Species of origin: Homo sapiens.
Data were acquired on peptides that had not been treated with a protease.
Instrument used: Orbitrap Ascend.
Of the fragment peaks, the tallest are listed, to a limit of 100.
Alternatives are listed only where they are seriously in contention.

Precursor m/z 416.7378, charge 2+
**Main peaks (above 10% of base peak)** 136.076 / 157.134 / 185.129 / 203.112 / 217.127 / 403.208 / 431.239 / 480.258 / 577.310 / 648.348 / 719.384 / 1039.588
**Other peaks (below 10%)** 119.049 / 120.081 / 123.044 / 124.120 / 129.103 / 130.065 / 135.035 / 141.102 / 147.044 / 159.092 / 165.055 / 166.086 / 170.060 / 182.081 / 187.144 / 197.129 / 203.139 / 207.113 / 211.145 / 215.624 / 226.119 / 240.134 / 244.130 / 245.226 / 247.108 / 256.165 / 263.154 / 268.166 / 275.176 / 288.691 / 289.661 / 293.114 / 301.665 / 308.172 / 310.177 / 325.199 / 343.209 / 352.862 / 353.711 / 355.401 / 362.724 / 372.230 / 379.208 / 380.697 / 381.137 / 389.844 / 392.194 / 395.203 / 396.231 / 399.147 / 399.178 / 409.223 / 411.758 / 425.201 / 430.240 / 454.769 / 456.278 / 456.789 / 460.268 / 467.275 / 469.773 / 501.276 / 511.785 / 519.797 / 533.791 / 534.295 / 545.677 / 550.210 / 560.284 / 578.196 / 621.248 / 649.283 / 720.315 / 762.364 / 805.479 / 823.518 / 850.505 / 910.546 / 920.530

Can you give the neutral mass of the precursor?
Taking the proton mass 1.00728 off the m/z and then multiplying by 2 gives 831.461 Da.

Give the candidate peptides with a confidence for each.
IAAPARSF 0.99

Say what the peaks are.
y1 +F 166.086
y3 +RS 409.223
y4 +A 480.258
y5 +P 577.310
y6 +A 648.348
y7 +A 719.384
b2 +IA 185.129
b3 +A 256.165
y3-NH3 392.194
y5-NH3 560.284
a2 157.134
int. AAP 240.134
int. PAR 325.199
imm F 120.081

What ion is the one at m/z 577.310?
What appears at m/z 577.310 is y5, namely the last 5 residues (PARSF), charge 1+.

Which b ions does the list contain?
b2 and b3.

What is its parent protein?
Lysophosphatidylserine lipase ABHD12 (ABHD12, Q8N2K0), residues 347 to 354.

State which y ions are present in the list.
y1, y3, y4, y5, y6 and y7.